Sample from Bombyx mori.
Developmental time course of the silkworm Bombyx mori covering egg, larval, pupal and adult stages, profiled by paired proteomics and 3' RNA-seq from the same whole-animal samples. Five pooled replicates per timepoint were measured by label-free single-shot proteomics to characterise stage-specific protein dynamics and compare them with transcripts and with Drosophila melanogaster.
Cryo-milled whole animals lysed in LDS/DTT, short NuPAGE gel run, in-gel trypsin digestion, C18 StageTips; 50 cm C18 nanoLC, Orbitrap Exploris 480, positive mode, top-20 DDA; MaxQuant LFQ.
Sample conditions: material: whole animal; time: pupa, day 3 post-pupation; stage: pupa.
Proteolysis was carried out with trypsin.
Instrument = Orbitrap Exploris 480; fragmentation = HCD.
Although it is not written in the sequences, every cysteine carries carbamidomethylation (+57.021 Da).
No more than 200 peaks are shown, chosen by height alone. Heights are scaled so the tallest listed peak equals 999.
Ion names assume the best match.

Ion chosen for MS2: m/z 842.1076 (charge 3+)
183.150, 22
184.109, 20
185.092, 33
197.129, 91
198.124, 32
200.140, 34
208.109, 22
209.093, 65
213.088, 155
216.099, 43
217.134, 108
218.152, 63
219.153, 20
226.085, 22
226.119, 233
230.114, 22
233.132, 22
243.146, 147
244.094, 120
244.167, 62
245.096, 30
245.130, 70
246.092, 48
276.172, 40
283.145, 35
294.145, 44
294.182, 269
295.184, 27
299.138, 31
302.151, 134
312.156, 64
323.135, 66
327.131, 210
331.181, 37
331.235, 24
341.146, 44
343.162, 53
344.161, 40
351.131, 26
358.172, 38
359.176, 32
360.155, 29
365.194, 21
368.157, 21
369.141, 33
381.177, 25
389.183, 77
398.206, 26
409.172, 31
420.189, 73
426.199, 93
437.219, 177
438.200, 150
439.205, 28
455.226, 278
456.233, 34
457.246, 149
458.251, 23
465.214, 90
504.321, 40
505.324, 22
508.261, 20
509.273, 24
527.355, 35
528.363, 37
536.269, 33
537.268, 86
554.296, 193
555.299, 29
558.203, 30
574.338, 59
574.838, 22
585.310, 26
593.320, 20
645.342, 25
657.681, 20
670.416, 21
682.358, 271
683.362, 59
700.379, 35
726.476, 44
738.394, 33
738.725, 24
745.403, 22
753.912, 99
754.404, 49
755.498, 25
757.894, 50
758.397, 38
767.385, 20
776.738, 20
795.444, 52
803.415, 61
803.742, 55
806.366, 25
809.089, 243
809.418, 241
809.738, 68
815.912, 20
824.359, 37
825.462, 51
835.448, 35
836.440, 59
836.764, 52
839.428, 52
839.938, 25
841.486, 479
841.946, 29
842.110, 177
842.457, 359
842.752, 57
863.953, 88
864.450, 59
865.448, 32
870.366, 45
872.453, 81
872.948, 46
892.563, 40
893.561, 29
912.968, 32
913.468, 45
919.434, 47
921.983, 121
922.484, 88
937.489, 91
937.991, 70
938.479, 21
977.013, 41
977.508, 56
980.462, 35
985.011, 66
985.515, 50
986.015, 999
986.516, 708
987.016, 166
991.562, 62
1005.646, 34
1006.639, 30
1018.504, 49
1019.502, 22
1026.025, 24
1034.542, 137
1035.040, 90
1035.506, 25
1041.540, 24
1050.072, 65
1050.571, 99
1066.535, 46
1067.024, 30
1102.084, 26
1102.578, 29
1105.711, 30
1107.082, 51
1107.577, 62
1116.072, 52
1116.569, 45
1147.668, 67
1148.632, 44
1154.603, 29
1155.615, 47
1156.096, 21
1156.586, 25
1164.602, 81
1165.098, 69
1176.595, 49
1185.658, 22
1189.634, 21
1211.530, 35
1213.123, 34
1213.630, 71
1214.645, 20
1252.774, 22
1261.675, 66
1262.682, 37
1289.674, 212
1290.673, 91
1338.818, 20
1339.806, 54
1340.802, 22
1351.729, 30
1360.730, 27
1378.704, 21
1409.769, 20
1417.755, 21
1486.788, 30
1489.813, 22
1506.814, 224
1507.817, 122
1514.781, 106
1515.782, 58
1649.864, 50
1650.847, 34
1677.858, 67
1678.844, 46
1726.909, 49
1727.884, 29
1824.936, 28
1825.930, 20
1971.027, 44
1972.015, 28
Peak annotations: {"185.092": "PD-CO internal", "197.129": "b2", "198.124": "PQ-CO internal", "213.088": "PD internal", "217.134": "PF-CO internal", "226.119": "PQ internal", "243.146": "NK internal", "245.130": "PF internal", "276.172": "y2-H2O", "294.145": "b3-H2O", "294.182": "y2", "295.184": "y2 isotope", "302.151": "PFG internal", "312.156": "b3", "327.131": "PDN internal", "358.172": "DNK internal", "360.155": "PFD internal", "389.183": "PQY internal", "398.206": "a4", "409.172": "b4-NH3", "426.199": "b4", "455.226": "PDNK internal", "456.233": "PDNK internal isotope", "457.246": "y3", "458.251": "y3 isotope", "465.214": "PFGY internal", "537.268": "b5-NH3", "554.296": "b5", "555.299": "b5 isotope", "574.338": "y9 2+", "574.838": "y9 2+ isotope", "585.310": "y4", "682.358": "y5", "683.362": "y5 isotope", "738.394": "y18 3+", "738.725": "y18 3+ isotope", "745.403": "y12-NH3 2+", "753.912": "y12 2+", "767.385": "b13 2+", "776.738": "y19 3+", "795.444": "y6", "809.089": "y20 3+", "809.418": "y20 3+ isotope", "815.912": "b14 2+", "835.448": "y13 2+", "836.440": "precursor-NH3 3+", "842.110": "precursor 3+", "863.953": "y14 2+", "864.450": "y14 2+ isotope", "913.468": "b16-NH3 2+", "921.983": "b16 2+", "922.484": "b16 2+ isotope", "937.489": "y15 2+", "937.991": "y15 2+ isotope", "977.013": "y16-H2O 2+", "977.508": "y16-NH3 2+", "986.015": "y16 2+", "986.516": "y16 2+ isotope", "987.016": "y16 2+ 2nd isotope", "991.562": "y8", "1018.504": "b9", "1019.502": "b9 isotope", "1026.025": "b18-NH3 2+", "1034.542": "b18 2+", "1035.040": "b18 2+ isotope", "1041.540": "y17-NH3 2+", "1050.072": "y17 2+", "1050.571": "y17 2+ isotope", "1107.082": "y18 2+", "1107.577": "y18 2+ isotope", "1116.072": "b19 2+", "1116.569": "b19 2+ isotope", "1147.668": "y9", "1164.602": "y19 2+", "1165.098": "y19 2+ isotope", "1213.123": "y20 2+", "1213.630": "y20 2+ isotope", "1409.769": "y11", "1506.814": "y12", "1507.817": "y12 isotope", "1726.909": "y14", "1824.936": "b16-H2O", "1825.930": "b16-H2O isotope", "1971.027": "y16", "1972.015": "y16 isotope"}
Top candidate: VPDNKPFGYPFDRPVLPQYFK, probability 99%
Elemental formula: C123H174N28O30
Theoretical neutral mass: 2523.2951 Da
Cleavages seen: 18 of 20
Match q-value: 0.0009
Specificity: one end was not made by the enzyme